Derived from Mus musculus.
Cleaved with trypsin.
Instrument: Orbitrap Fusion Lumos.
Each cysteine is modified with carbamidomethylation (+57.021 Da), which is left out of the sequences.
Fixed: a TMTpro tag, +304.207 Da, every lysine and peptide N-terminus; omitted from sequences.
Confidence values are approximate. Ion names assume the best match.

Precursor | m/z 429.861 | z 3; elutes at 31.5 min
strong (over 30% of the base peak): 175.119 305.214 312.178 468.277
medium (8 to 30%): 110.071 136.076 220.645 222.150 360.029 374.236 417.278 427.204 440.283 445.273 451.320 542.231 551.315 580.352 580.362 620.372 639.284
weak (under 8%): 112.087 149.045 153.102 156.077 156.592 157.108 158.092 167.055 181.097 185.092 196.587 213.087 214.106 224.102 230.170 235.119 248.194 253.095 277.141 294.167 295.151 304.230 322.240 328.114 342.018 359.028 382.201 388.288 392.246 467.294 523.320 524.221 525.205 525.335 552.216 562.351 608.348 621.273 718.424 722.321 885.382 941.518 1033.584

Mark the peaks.
imm. H = 110.071, imm. R-NH3 = 112.087, imm. Y = 136.076, y2 2+ = 156.592, y1-H2O = 157.108, y1-NH3 = 158.092, y1 = 175.119, internal PD-CO = 185.092, internal PD = 213.087, y3 2+ = 214.106, internal DH = 253.095, y2-H2O = 294.167, y2-NH3 = 295.151, intact tag = 305.214, y2 = 312.178, internal PDD = 328.114, y3 = 427.204, a1 = 440.283, b1 = 468.277, y4-H2O = 524.221, y4-NH3 = 525.205, y4 = 542.231, b2-H3PO4 = 551.315, y5-H2O = 621.273, y5 = 639.284, y6-H3PO4 = 722.321

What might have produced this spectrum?
YT[Phospho]PDDHR, high, 99%

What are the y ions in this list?
y1, y2, y3, y4 and y5.

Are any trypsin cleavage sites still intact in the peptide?
There are none.

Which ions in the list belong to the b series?
b1.